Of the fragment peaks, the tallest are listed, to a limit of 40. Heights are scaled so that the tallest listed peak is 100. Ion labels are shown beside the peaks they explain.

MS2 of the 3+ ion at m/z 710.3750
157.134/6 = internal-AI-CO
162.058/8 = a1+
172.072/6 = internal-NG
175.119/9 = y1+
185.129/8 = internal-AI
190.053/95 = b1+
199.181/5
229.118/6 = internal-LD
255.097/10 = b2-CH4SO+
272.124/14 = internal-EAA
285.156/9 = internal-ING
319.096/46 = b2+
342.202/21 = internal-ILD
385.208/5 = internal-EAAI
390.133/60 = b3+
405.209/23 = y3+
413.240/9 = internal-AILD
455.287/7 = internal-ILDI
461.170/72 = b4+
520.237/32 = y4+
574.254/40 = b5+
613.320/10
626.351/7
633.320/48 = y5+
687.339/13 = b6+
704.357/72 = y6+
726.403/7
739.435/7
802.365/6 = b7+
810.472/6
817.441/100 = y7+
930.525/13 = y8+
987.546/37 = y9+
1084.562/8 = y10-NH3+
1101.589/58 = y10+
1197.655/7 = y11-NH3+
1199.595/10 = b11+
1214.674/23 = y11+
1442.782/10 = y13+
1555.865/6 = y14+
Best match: (+42.01)-M(+15.99)EAAILDIINGILAIDTER 0.99
Theoretical neutral mass: 2128.1086 Da
Precursor mass error: -2.5 ppm
Explained intensity: 95%
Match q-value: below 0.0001
Precursor neutral mass: 2128.103 Da

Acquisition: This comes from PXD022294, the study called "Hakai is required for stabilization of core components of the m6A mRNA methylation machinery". Source organism: Drosophila melanogaster. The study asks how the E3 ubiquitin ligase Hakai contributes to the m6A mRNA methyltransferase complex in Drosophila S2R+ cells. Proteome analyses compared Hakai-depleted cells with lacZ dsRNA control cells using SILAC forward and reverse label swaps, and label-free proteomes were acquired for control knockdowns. The sample: strain: S2R+; material: cells; genotype: control knockdown (lacZ dsRNA). The digest was prepared with trypsin. Which instrument and fragmentation? Q Exactive Plus and HCD.